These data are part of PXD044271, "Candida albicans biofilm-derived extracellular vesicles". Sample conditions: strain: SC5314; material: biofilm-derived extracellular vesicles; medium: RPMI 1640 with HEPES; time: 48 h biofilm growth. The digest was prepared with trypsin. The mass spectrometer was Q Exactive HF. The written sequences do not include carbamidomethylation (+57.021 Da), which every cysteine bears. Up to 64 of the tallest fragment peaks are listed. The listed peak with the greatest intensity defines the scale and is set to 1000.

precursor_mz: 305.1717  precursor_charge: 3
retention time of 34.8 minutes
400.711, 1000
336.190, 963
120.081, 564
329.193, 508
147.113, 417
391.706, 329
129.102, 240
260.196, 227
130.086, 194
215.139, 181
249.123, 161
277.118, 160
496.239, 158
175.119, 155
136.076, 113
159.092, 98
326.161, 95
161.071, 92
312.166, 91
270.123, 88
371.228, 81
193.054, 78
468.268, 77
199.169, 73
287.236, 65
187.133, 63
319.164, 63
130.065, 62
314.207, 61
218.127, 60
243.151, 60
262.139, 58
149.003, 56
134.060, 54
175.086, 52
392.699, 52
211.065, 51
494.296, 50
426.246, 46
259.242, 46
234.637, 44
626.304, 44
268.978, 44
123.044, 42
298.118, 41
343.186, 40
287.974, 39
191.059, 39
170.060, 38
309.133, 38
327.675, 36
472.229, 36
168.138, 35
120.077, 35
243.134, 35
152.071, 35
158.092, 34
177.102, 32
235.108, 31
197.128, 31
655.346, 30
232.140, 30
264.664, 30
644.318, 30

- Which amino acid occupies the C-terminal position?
  Arginine (R)

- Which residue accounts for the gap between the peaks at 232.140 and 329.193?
  Spacing 97.053 -> proline (P), residue mass 97.053.

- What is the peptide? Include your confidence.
  IEWRPGR (secure)

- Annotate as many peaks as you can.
  - 158.092: y1-NH3
- 159.092: imm. W
- 175.119: y1
- 215.139: a2
- 232.140: y2
- 234.637: y4-NH3++
- 243.134: b2
- 243.151: y4++
- 312.166: y3-NH3
- 327.675: y5-NH3++
- 329.193: y3
- 336.190: y5++
- 343.186: int(WR)
- 391.706: y6-H2O++
- 400.711: y6++
- 468.268: y4-NH3
- 472.229: int(EWR)